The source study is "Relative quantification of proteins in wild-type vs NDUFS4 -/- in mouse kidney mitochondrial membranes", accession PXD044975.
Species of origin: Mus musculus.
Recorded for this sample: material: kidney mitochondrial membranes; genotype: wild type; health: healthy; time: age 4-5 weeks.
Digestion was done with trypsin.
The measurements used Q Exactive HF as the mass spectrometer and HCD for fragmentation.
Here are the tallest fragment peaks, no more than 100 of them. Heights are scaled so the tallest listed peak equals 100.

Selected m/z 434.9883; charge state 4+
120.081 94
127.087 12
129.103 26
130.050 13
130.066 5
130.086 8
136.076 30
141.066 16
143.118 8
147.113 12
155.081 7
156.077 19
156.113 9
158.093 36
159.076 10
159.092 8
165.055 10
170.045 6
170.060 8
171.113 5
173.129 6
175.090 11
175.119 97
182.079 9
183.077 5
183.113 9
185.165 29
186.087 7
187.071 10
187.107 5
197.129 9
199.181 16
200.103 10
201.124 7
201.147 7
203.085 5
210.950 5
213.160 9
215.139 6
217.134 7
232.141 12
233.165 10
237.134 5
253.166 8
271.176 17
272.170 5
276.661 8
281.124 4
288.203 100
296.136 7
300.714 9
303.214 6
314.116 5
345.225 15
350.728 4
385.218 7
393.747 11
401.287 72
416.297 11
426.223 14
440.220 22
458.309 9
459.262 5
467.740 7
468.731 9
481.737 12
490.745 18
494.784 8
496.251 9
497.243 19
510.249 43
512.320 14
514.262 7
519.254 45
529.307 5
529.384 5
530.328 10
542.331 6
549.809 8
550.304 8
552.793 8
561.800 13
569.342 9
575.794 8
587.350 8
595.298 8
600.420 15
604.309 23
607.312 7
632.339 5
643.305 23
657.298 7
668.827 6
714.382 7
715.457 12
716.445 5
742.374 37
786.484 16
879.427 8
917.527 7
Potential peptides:
#1 LRDEEVHTGLGELLR - 0.99
Molecular formula: C74H125N23O25 | Theoretical neutral mass: 1735.9217 Da | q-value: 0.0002 | From protein: Serpin H1 (Serpinh1, P19324) | Protein positions: 101-115 | Taxon: Mus musculus | Neutral mass: 1735.924 Da | Residues whose order the peaks leave open: L1-D3
Peak identities: b2-NH3^2+ = 127.087, internal TG-H2O = 141.066, internal GL-CO = 143.118, y1-NH3 = 158.093, internal TG = 159.076, internal GL = 171.113, y1 = 175.119, internal GE = 187.071, y3^2+ = 201.147, internal VH = 237.134, b2-NH3 = 253.166, y2-NH3 = 271.176, y2 = 288.203, internal HTG = 296.136, b3 = 385.218, y3 = 401.287, b7^2+ = 440.220, b8-H2O^2+ = 481.737, b8^2+ = 490.745, b4-H2O = 496.251, b9-H2O^2+ = 510.249, y4-H2O = 512.320, b4 = 514.262, b9^2+ = 519.254, y4 = 530.328, y5-H2O = 569.342, b10^2+ = 575.794, y5 = 587.350, b11-H2O^2+ = 595.298, b11^2+ = 604.309, b5 = 643.305, b12^2+ = 668.827, a6 = 714.382, b6 = 742.374, b7 = 879.427
Probable second peptide in the scan: NAQAMADALLKR (3+, m/z 434.57): b2 = 186.087, y2 = 303.214, y3 = 416.297, y4 = 529.384, y5 = 600.420, y7 = 786.484, y8 = 917.527